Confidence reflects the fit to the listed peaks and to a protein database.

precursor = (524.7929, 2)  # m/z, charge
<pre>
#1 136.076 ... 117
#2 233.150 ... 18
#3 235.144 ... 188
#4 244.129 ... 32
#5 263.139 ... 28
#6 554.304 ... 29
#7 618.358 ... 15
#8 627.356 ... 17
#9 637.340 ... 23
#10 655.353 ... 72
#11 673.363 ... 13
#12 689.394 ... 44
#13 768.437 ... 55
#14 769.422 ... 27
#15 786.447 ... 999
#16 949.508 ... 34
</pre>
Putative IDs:
1. VYPARTQTL - almost certain
PTMs: none
Calculated mass: 1047.5713 Da
Explained intensity: 95%
Cleavages seen: 5 of 8
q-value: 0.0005
Source protein: HLA class II histocompatibility antigen, DR beta 5 chain (HLA-DRB5, Q30154)
Neutral mass: 1047.571 Da
Annotated peaks: 136.076 (imm(Y)); 233.150 (y2); 235.144 (a2); 263.139 (b2); 554.304 (int(PARTQ)); 618.358 (y5); 655.353 (int(PARTQT)); 689.394 (y6); 768.437 (y7-H2O); 769.422 (y7-NH3); 786.447 (y7); 949.508 (y8)

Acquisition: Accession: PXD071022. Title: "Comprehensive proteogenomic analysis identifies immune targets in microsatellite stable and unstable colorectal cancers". The biological material was derived from Homo sapiens. Protease treatment was omitted before the peptides were measured. Spectra from Orbitrap Ascend.